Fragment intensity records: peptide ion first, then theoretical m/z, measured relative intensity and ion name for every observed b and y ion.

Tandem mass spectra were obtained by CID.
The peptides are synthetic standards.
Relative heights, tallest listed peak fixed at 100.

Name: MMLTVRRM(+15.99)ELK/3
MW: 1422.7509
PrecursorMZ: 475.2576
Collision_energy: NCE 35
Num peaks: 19
147.113 1 y_1
195.123 1 y_3++
260.197 12 y_2
263.088 5 b_2
366.698 1 b_6++
376.172 1 b_3
389.239 1 y_3
424.742 1 y_6++
444.749 1 b_7++
518.267 3 b_8++
524.800 12 y_8++
576.288 1 b_5
581.342 100 y_9++
582.788 67 b_9++
639.330 9 b_10++
646.862 77 y_10++
692.376 1 y_5
732.390 1 b_6
888.491 1 b_7

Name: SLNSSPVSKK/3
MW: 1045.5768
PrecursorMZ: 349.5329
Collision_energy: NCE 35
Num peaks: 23
138.108 1 y_2++
147.113 1 y_1
181.624 1 y_3++
201.123 11 b_2
231.158 1 y_4++
275.208 1 y_2
279.684 4 y_5++
315.166 1 b_3
323.200 2 y_6++
362.240 2 y_3
366.716 5 y_7++
402.198 1 b_4
423.738 100 y_8++
450.743 1 b_9++
461.308 1 y_4
480.280 3 y_9++
489.230 1 b_5
558.361 2 y_5
586.283 1 b_6
645.393 1 y_6
685.352 1 b_7
732.425 1 y_7
772.384 1 b_8

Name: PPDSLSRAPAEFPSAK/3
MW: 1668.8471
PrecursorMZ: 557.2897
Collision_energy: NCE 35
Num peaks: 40
195.113 1 b_2
218.150 1 y_2
275.155 1 y_5++
305.182 1 y_3
310.140 2 b_3
375.195 1 y_7++
377.198 3 b_7++
397.172 1 b_4
402.235 4 y_4
412.717 2 b_8++
423.721 1 y_8++
459.240 1 y_9++
461.243 1 b_9++
496.762 1 b_10++
510.256 1 b_5
537.291 1 y_10++
549.303 7 y_5
561.283 3 b_11++
580.807 5 y_11++
597.288 1 b_6
634.817 12 b_12++
637.349 3 y_12++
678.346 2 y_6
680.865 16 y_13++
683.344 2 b_13++
726.859 11 b_14++
738.378 23 y_14++
749.383 2 y_7
753.389 5 b_7
762.378 11 b_15++
786.904 100 y_15++
824.426 1 b_8
846.436 3 y_8
917.473 1 y_9
921.479 1 b_9
992.516 1 b_10
1073.574 1 y_10
1121.559 1 b_11
1160.606 1 y_11
1268.627 1 b_12

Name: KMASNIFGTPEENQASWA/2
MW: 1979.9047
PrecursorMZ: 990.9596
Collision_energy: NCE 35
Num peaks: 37
331.180 1 b_3
363.166 1 y_3
418.212 3 b_4
434.203 2 y_4
524.268 1 b_10++
532.255 2 b_5
562.262 3 y_5
588.790 1 b_11++
645.339 18 b_6
653.311 2 b_12++
676.305 4 y_6
710.332 2 b_13++
774.362 9 b_14++
792.407 30 b_7
805.348 4 y_7
809.880 10 b_15++
849.429 21 b_8
853.396 14 b_16++
934.390 4 y_8
946.436 53 b_17++
950.476 100 b_9
1031.443 83 y_9
1047.529 2 b_10
1132.491 6 y_10
1176.572 5 b_11
1189.512 21 y_11
1305.614 9 b_12
1336.580 17 y_12
1419.657 2 b_13
1449.664 1 y_13
1547.716 4 b_14
1563.707 1 y_14
1618.753 7 b_15
1650.740 3 y_15
1705.785 4 b_16
1721.777 2 y_16
1852.817 1 y_17

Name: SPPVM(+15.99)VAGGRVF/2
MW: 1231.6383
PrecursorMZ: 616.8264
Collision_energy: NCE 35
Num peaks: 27
185.092 4 b_2
265.155 4 y_2
282.145 4 b_3
353.206 3 y_7++
381.213 11 b_4
421.256 4 y_3
426.723 2 y_8++
476.258 3 y_9++
478.277 10 y_4
484.753 35 b_10++
524.784 100 y_10++
528.249 12 b_5
534.287 94 b_11++
535.299 48 y_5
573.310 69 y_11++
606.336 27 y_6
627.317 12 b_6
698.354 21 b_7
705.404 32 y_7
755.376 5 b_8
812.397 2 b_9
852.440 38 y_8
951.508 12 y_9
968.498 10 b_10
1048.561 72 y_10
1067.567 2 b_11
1145.614 1 y_11

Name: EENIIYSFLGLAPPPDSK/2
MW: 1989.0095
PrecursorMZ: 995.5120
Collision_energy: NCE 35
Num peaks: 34
349.172 1 y_3
373.135 1 b_3
441.240 1 y_9++
446.225 3 y_4
486.219 1 b_4
497.782 1 y_10++
543.277 9 y_5
571.316 1 y_11++
599.304 2 b_5
640.330 100 y_6
696.364 1 y_13++
711.367 23 y_7
762.367 2 b_6
809.448 1 y_15++
824.451 3 y_8
849.399 1 b_7
866.469 1 y_16++
881.473 16 y_9
996.467 1 b_8
1109.551 7 b_9
1141.625 3 y_11
1166.573 3 b_10
1228.657 6 y_12
1279.657 12 b_11
1350.694 51 b_12
1391.721 7 y_13
1447.747 1 b_13
1504.805 3 y_14
1544.800 1 b_14
1617.889 1 y_15
1641.852 1 b_15
1731.932 1 y_16
1756.879 1 b_16
1843.911 1 b_17